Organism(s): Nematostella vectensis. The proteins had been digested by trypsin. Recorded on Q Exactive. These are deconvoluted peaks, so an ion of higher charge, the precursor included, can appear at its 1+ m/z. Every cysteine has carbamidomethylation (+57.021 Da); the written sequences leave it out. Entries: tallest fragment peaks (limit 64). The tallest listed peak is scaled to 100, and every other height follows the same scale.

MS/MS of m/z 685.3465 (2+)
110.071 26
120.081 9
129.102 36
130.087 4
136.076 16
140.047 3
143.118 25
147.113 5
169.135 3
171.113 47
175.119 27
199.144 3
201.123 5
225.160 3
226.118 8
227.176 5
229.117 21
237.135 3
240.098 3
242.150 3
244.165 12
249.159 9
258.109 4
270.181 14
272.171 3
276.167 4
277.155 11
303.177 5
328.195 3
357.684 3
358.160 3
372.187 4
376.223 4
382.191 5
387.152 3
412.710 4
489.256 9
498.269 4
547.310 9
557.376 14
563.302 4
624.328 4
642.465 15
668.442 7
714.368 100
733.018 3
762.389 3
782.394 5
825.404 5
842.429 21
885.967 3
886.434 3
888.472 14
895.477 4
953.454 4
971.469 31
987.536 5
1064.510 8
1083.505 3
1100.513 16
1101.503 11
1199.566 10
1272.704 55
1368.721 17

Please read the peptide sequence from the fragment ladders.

Given a precursor m/z of 685.3465 and a charge of 2+, the neutral mass equals 1368.678 Da.

Beginning at water plus a proton (19.018), read the y ions from the C-terminus:
y1 175.119: +156.101 = R
y2 303.177: +128.058 = Q
y3 489.256: +186.079 = W
y5 714.368: +225.112 = maybe P + Q; order not shown
y6 842.429: +128.061 = Q
y7 971.469: +129.040 = E
y8 1100.513: +129.044 = E
y9 1199.566: +99.053 = V
Gap from the last y ion to MH+: 170.12 = maybe A + V, or G + L/I; order not shown

Reading the b ions from the N-terminus, with a proton (1.007) as the start:
b2 171.113: +170.106 = maybe A + V, or G + L/I; order not shown
b3 270.181: +99.068 = V

That gives [170.106]VEEQ[225.112]WQR; these steps do not settle the rest.

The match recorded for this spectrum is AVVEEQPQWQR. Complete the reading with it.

AV accounts for the 170.106 gap (calc. 170.106).
PQ accounts for the 225.112 gap (calc. 225.111).
Total: 1368.679 Da calculated, 1368.678 Da from the precursor.

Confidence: 99%
Fragment assignments:
175.119: y1
303.177: y2
489.256: y3
714.368: y5
357.684: y5^2
842.429: y6
971.469: y7
1100.513: y8
1199.566: y9
171.113: b2
270.181: b3
825.404: y6-17
953.454: y7-18
143.118: a2
199.144: internal VV
201.123: internal VE-28
226.118: internal QP
229.117: internal VE
240.098: internal EQ-18
258.109: internal EQ
358.160: internal VEE
387.152: internal EEQ